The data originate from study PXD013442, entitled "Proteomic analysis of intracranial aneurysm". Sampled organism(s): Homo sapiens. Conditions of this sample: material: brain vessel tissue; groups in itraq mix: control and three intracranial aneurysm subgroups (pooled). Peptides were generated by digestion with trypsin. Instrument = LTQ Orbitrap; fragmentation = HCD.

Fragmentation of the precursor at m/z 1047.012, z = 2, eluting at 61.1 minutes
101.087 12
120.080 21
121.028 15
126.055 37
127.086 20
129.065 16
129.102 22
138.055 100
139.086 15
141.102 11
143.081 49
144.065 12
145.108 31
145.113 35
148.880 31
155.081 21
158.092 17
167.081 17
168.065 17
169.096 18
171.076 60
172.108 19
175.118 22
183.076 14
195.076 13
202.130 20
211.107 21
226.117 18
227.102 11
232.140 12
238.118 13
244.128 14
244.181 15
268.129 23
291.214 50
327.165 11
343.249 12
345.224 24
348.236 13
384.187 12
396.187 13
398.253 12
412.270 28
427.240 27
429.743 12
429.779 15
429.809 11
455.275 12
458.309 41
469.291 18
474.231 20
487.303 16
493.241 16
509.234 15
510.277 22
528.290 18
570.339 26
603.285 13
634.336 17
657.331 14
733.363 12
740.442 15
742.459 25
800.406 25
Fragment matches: [(175.118, "y1 +R"), (232.140, "y2 +G"), (345.224, "y3 +L"), (458.309, "y4 +L"), (742.459, "y7 +QGV"), (244.181, "b1 +[+144.1021]-V"), (343.249, "b2 +V"), (487.303, "b4 +SG"), (634.336, "b5 +M[+15.9949]"), (158.092, "y1-NH3"), (412.270, "b3-H2O"), (469.291, "b4-H2O"), (570.339, "b5-CH4SO")]
Candidates, best first:
  [+144.1021]-VVSGM[+15.9949]VNC[+57.0215]NDDQGVLLGR (99%)
Share of listed intensity explained: 20%
Cleavages seen: 9 of 17
Order not fixed by the main ion series: S3-G4, V6-D11, Q12-V14